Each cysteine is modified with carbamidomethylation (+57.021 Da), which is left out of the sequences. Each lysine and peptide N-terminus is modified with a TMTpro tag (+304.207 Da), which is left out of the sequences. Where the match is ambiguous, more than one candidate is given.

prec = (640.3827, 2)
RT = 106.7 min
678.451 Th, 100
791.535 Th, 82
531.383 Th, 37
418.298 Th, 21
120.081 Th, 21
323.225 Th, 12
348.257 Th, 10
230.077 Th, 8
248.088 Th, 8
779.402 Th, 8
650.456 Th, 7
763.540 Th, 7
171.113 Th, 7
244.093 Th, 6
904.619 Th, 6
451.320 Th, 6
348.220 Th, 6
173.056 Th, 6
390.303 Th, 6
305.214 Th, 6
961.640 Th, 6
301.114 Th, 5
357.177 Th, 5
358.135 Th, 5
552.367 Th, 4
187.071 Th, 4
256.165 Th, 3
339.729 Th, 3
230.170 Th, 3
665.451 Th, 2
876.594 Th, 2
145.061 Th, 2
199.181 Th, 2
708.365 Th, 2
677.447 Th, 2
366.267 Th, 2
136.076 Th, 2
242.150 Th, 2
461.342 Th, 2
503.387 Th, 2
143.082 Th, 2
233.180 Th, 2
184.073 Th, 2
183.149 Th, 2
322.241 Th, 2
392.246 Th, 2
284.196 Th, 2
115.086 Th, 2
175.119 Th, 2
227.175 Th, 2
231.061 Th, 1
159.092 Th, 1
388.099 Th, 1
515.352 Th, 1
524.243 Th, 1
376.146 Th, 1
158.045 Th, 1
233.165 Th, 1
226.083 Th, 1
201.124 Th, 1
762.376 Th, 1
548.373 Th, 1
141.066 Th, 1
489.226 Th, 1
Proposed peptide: LLFLLGADGG (almost certain)
Theoretical neutral mass: 1278.7508 Da
Explained intensity: 79%
Cleavages seen: 7 of 9
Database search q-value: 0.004
Taxon: Rattus norvegicus
Cleavage: one end was not made by the enzyme
Residues whose order the peaks leave open: D8-G10
Fragment ions:
y3+: 248.088
y5+: 376.146
y6+: 489.226
b1+: 418.298
b2+: 531.383
b3+: 678.451
b4+: 791.535
b5+: 904.619
b6+: 961.640
y3-H2O+: 230.077
y4-H2O+: 301.114
y5-H2O+: 358.135
a1+: 390.303
a2+: 503.387
a3+: 650.456
a4+: 763.540
DG-CO internal: 145.061
LG internal: 171.113
DG internal: 173.056
AD internal: 187.071
LL-CO internal: 199.181
LL internal: 227.175
LGA internal: 242.150
GAD internal: 244.093
LLG internal: 284.196
LGAD internal: 357.177
immonium F: 120.081
intact tag: 305.214

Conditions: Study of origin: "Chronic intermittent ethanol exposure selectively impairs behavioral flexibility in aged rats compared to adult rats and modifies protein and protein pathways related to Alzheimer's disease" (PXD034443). Organism of origin: Rattus norvegicus. The sample: material: hippocampus; time: aged (70 weeks old at start); tmt mix: ethanol gavage and water gavage rats; fraction: 23. Digested with trypsin. Instrument used: Q Exactive HF.